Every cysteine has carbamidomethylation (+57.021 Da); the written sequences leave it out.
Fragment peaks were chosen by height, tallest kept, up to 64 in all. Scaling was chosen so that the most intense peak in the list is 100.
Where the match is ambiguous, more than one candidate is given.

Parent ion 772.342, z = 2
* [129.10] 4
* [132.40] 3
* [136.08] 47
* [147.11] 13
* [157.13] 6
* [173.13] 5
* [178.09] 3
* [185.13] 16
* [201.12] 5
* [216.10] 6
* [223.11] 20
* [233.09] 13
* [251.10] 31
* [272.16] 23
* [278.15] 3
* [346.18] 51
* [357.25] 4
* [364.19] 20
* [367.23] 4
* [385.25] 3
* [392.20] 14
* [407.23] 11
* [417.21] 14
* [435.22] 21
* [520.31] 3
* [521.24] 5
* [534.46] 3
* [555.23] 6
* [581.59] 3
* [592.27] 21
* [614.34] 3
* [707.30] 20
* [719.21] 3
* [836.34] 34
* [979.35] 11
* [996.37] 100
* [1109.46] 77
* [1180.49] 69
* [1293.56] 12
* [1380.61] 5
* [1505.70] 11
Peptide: YSIALCEDAENMK, 99%
Theoretical neutral mass: 1542.6694 Da
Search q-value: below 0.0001
Source protein: CYTH domain-containing protein (NEZAVI_LOCUS13029, A0A9P0HML7)
Organism: Nezara viridula
Matched peaks: y8 = 996.37; y9 = 1109.46; y10 = 1180.49; b3-H2O = 346.18; Y immonium = 136.08; y7 = 836.34; b2 = 251.10; int(SIA) = 272.16; y5 = 592.27; b4 = 435.22; a2 = 223.11; b3 = 364.19; y6 = 707.30; int(IA) = 185.13; y3 = 392.20; b4-H2O = 417.21; y1 = 147.11; b2-H2O = 233.09; a4 = 407.23; y8-NH3 = 979.35; y9²⁺ = 555.23; int(IA-CO) = 157.13; y12 = 1380.61; int(SI-CO) = 173.13; int(SI) = 201.12; y4 = 521.24; y1-H2O = 129.10; y2 = 278.15; int(SIAL) = 385.25

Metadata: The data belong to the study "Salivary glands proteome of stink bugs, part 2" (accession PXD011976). Organism of origin: Nezara viridula. The sample: material: salivary glands; sex and stage: mature female; extract: soluble protein extract, trypsin digest. Enzymatic digestion was performed using trypsin. The peptides were measured on Q Exactive Plus.